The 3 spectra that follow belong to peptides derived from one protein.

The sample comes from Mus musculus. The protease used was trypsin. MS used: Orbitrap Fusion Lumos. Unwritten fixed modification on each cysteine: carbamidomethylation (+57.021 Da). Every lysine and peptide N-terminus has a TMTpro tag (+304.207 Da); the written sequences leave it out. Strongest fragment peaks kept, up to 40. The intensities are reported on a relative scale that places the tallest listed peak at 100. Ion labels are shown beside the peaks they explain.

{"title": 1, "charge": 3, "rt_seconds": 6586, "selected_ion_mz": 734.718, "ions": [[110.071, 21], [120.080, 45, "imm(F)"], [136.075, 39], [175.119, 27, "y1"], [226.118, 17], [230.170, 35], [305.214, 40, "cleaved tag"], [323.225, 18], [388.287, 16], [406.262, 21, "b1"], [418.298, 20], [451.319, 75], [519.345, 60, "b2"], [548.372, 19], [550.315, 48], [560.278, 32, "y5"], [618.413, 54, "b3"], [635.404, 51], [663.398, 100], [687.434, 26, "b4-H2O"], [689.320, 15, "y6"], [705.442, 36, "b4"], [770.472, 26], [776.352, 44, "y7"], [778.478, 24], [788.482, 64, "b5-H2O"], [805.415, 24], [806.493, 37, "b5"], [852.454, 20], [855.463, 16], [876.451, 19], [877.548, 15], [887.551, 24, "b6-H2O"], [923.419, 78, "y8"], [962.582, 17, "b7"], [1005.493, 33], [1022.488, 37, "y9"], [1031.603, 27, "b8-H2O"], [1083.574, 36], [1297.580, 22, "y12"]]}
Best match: TLVSTVGSMVFSEGEAQR - 99%

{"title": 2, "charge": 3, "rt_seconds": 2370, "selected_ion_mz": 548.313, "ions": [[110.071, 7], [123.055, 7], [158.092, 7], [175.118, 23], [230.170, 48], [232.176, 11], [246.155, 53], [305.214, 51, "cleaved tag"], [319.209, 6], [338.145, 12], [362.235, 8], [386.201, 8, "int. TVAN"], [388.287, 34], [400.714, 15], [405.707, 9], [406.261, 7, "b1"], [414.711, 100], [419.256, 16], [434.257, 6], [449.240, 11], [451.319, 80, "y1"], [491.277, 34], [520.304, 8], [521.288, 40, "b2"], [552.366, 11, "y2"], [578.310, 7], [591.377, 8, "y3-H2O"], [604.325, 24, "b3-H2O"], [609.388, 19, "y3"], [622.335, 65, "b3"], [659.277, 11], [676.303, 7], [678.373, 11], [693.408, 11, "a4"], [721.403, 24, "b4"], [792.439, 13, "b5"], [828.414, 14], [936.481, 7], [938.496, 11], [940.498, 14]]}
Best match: TDTVANQGTK - 99%

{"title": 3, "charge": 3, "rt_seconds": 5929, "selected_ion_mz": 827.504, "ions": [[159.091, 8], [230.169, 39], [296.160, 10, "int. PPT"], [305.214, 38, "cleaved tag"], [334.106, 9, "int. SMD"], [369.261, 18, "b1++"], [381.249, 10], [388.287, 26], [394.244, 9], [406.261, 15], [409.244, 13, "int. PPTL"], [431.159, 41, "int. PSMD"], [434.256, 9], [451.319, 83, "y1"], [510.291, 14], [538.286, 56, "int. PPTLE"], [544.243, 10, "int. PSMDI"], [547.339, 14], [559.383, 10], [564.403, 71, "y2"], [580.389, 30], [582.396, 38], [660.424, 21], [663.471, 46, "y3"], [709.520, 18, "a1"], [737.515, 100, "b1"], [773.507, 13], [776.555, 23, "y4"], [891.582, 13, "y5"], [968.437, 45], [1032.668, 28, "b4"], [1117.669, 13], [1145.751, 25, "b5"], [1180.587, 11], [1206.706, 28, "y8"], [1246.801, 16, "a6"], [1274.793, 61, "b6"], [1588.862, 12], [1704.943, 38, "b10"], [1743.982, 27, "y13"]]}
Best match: KPPTLEPSMDIVLK - 99%

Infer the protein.
Ribosome-binding protein 1 (Rrbp1, Q99PL5).